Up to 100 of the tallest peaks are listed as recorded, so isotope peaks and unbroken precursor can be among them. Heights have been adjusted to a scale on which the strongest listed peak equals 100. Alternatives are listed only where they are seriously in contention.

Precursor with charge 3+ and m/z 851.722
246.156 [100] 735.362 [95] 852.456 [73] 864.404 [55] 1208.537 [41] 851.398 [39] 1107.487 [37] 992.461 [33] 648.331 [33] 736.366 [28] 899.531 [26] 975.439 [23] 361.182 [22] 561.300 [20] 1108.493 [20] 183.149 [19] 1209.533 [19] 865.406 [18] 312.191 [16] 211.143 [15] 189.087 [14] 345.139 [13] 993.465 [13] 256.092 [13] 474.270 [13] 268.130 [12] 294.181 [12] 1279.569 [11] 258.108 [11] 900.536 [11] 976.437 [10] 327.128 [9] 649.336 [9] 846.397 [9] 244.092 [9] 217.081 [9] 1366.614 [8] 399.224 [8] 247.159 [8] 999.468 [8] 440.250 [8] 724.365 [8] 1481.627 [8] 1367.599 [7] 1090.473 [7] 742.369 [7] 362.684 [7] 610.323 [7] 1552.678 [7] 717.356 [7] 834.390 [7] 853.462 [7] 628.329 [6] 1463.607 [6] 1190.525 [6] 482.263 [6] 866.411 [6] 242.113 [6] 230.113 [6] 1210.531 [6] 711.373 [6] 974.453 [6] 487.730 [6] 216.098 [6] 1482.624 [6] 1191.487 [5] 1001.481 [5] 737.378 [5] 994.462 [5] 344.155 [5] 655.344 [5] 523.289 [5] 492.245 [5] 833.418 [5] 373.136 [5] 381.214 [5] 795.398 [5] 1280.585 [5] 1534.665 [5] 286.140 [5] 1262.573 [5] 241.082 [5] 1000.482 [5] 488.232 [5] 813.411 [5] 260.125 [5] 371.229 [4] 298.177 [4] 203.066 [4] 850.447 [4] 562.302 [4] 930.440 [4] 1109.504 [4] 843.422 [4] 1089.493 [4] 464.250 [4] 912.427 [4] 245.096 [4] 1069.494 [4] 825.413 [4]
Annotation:
y2 +AR 246.156
y3 +D 361.182
y4 +L 474.270
y5 +S 561.300
y6 +S 648.331
y7 +S 735.362
y8 +E 864.404
y9 +Q 992.461
y10 +D 1107.487
y11 +T 1208.537
y12 +A 1279.569
y13 +S 1366.614
y14 +D 1481.627
y15 +A 1552.678
b2 +TS 189.087
b3 +P 286.140
b4 +L 399.224
b7 +TGA 628.329
b9 +TN 843.422
b10 +S 930.440
b11 +A 1001.481
y3-NH3 344.155
y7-H2O 717.356
y8-H2O 846.397
y9-H2O 974.453
y9-NH3 975.439
y9-H2O^2 487.730
y10-NH3 1090.473
y11-H2O 1190.525
y14-H2O 1463.607
y15-H2O 1534.665
b3-H2O 268.130
b4-H2O 381.214
b5-H2O 482.263
b7-H2O 610.323
b8-H2O 711.373
b9-H2O 825.413
a4 371.229
int(PL-CO) 183.149
int(DS) 203.066
int(PL) 211.143
int(TN) 216.098
int(TD) 217.081
int(TGA) 230.113
int(SAT-H2O) 242.113
int(DQ) 244.092
int(QE) 258.108
int(SAT) 260.125
int(PLT-H2O) 294.181
int(SPL) 298.177
int(PLT) 312.191
int(TDQ-H2O) 327.128
int(TDQ) 345.139
int(DQE) 373.136
int(PLTGA) 440.250
y2 13C 247.159
y9-H2O^2 13C 488.232
y5 13C 562.302
y6 13C 649.336
y7 13C 736.366
y8 13C 865.406
y8 13C2 866.411
y9-NH3 13C 976.437
y9 13C 993.465
y9 13C2 994.462
y10 13C 1108.493
y10 13C2 1109.504
y11 13C 1209.533
y11 13C2 1210.531
y14 13C 1482.624
Peptide candidates:
1. TSPLTGATNSAADSATDQESSSLDAR: 99%
Calculated monoisotopic mass: 2552.1474 Da
Matched intensity: 77%
Bonds covered: 20 of 25
Source protein: HMG2-induced ER-remodeling protein 1 (HER1, Q12276)
Location: 417-442
Protein's organism: Saccharomyces cerevisiae
Observed mass: 2552.144 Da

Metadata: Source organism: Saccharomyces cerevisiae. The study maps sites on the H3K79 methyltransferase Dot1p that are phosphorylated by the MAP kinase Hog1p, using in vitro kinase assays with dead-kinase controls (Hog1p-K52R, Hog1p-D144A) to rule out co-purified kinases. This entry holds one run: Dot1p purified from a yeast hog1 slt2 double-knockout strain. Experimental condition: material: purified Dot1p protein (gel band). Enzymatic digestion was performed using trypsin. MS/MS acquired on Q Exactive HF.